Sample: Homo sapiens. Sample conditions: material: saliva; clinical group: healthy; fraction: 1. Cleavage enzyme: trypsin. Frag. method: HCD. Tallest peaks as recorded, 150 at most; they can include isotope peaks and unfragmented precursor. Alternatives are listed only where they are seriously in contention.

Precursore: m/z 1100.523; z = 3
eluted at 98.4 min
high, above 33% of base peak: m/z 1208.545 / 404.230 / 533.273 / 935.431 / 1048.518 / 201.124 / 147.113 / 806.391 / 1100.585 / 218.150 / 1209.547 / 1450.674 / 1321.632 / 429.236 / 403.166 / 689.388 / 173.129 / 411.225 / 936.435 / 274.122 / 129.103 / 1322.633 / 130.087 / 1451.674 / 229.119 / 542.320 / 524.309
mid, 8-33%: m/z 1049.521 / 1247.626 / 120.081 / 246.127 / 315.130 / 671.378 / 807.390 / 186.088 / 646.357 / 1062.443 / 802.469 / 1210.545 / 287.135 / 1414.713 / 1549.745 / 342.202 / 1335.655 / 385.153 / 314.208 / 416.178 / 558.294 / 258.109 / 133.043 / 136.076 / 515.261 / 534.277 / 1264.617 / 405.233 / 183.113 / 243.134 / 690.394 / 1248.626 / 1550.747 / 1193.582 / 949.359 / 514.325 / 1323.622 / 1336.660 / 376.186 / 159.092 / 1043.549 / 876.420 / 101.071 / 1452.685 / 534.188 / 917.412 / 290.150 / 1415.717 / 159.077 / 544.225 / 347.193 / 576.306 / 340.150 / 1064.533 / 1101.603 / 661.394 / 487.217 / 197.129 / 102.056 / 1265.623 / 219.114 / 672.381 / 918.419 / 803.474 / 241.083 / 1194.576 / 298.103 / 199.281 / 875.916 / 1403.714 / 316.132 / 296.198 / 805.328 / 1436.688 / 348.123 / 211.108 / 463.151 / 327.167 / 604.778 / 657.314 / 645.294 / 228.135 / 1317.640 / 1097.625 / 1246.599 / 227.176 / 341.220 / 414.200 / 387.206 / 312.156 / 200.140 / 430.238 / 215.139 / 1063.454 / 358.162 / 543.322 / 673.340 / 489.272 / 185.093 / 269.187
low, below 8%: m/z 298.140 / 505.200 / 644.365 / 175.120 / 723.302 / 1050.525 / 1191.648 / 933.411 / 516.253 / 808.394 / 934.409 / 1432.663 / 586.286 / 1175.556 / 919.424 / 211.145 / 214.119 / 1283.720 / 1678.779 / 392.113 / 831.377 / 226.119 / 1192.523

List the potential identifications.
SLLDLFLDM[Oxidation]EAATGQEVELC[Carbamidomethyl]LEC[Carbamidomethyl]IEWAK 99%

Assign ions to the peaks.
101.07 [immonium Q]; 102.06 [immonium E]; 120.08 [immonium F]; 129.10 [y1-18]; 130.09 [y1-17]; 133.04 [immonium C(cam)]; 147.11 [y1]; 159.08 [int(TG)]; 159.09 [immonium W]; 173.13 [a2]; 183.11 [b2-18]; 186.09 [int(GQ)]; 200.14 [y2-18]; 201.12 [b2]; 215.14 [int(EL-28)]; 218.15 [y2]; 227.18 [int(LL)]; 229.12 [int(LD)]; 243.13 [int(EL)]; 246.13 [int(LC[Carbamidomethyl]-28)]; 258.11 [int(QE)]; 274.12 [int(LC[Carbamidomethyl])]; 287.14 [int(TGQ)]; 296.20 [b3-18]; 314.21 [b3]; 315.13 [int(GQE)]; 316.13 [int(EW)]; 340.15 [int(EVE-18)]; 342.20 [int(LLD)]; 348.12 [int(M[Oxidation]EA)]; 358.16 [int(EVE)]; 376.19 [int(DLF)]; 385.15 [int(ELC[Carbamidomethyl]-18)]; 387.21 [y3-17]; 392.11 [int(DM[Oxidation]E)]; 403.17 [int(ELC[Carbamidomethyl])]; 404.23 [y3]; 405.23 [y3+i]; 411.23 [b4-18]; 414.20 [int(GQEV)]; 416.18 [int(TGQE)]; 429.24 [b4]; 430.24 [b4+i]; 463.15 [int(DM[Oxidation]EA)]; 489.27 [int(LDLF)]; 505.20 [int(LDM[Oxidation]E)]; 514.33 [a5]; 515.26 [y4-18]; 516.25 [int(ELC[Carbamidomethyl]L)]; 524.31 [b5-18]; 533.27 [y4]; 534.28 [y4+i]; 542.32 [b5]; 543.32 [b5+i]; 604.78 [y9^2]; 646.36 [y5]; 661.39 [a6]; 671.38 [b6-18]; 672.38 [b6-18+i]; 689.39 [b6]; 690.39 [b6+i]; 802.47 [b7]; 803.47 [b7+i]; 806.39 [y6]; 807.39 [y6+i]; 808.39 [y6+2i]; 831.38 [y13-17^2]; 917.41 [y7-18]; 918.42 [y7-18+i]; 919.42 [y7-18+2i]; 935.43 [y7]; 936.44 [y7+i]; 1048.52 [y8]; 1049.52 [y8+i]; 1050.53 [y8+2i]; 1064.53 [b9]; 1193.58 [b10]; 1194.58 [b10+i]; 1208.55 [y9]; 1209.55 [y9+i]; 1210.55 [y9+2i]; 1246.60 [b11-18]; 1264.62 [b11]; 1265.62 [b11+i]; 1317.64 [b12-18]; 1321.63 [y10]; 1322.63 [y10+i]; 1335.66 [b12]; 1336.66 [b12+i]; 1432.66 [y11-18]; 1450.67 [y11]; 1451.67 [y11+i]; 1452.69 [y11+2i]; 1549.75 [y12]; 1550.75 [y12+i]; 1678.78 [y13]

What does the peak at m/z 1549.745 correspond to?
That peak, m/z 1549.745, is y12: the last 12 residues (VELCLECIEWAK), charge 1+.

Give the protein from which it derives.
26S proteasome non-ATPase regulatory subunit 11 (PSMD11, O00231), residues 91 to 118.

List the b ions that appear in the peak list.
b2, b3, b4, b5, b6, b7, b9, b10, b11 and b12.

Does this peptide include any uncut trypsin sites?
Missed sites: 0.